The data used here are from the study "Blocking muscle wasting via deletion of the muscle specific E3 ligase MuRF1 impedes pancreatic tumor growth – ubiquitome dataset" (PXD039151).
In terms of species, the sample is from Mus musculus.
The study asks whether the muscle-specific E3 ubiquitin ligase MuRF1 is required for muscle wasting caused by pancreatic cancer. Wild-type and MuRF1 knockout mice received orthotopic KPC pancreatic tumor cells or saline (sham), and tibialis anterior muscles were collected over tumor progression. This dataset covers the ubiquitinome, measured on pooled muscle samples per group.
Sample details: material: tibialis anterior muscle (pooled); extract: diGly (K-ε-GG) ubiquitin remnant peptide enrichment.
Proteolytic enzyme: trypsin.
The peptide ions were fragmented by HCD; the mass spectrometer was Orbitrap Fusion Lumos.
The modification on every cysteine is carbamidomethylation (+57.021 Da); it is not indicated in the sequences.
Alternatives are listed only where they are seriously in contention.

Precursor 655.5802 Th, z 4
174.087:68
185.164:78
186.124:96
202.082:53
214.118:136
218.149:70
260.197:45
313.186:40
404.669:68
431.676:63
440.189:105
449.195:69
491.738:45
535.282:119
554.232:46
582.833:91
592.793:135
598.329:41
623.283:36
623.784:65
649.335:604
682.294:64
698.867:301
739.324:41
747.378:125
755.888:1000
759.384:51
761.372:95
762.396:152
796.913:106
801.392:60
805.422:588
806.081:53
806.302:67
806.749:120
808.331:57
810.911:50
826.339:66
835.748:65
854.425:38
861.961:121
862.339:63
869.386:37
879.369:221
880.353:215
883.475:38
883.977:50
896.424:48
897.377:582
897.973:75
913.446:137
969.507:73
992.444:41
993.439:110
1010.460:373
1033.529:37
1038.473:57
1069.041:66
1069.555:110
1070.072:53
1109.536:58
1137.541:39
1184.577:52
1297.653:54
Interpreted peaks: a2+ = 174.087; VN-CO internal = 186.124; b2+ = 202.082; VN internal = 214.118; y2+ = 260.197; VNV internal = 313.186; b9-H2O++ = 404.669; b10-H2O++ = 440.189; b10++ = 449.195; y9++ = 535.282; b6+ = 554.232; y10++ = 592.793; y11++ = 649.335; b7+ = 682.294; y12++ = 698.867; b8+ = 739.324; y13-NH3++ = 747.378; y13++ = 755.888; y6+ = 759.384; y14-NH3++ = 796.913; y14++ = 805.422; y23+++ = 806.749; b9-H2O+ = 808.331; b9+ = 826.339; y24+++ = 835.748; y15++ = 861.961; a10+ = 869.386; b10-H2O+ = 879.369; b10-NH3+ = 880.353; y8-NH3+ = 896.424; b10+ = 897.377; y8+ = 913.446; y18++ = 969.507; b11-H2O+ = 992.444; b11-NH3+ = 993.439; b11+ = 1010.460; y19++ = 1033.529; y9+ = 1069.555; b12+ = 1109.536; y10+ = 1184.577; y11+ = 1297.653
Assignment: NSSGHAQGSAIVNVLDRPGPCQNLK
Estimated probability: 99%
Calculated mass: 2618.2983 Da
Matched intensity: 82%
Cleavages seen: 16 of 24
Source protein: Titin (Ttn, A2ASS6)
Taxon: Mus musculus
Precursor neutral mass: 2618.292 Da
Order not fixed by the main ion series: S3-A6, P18-G19, P20-N23, L24-K25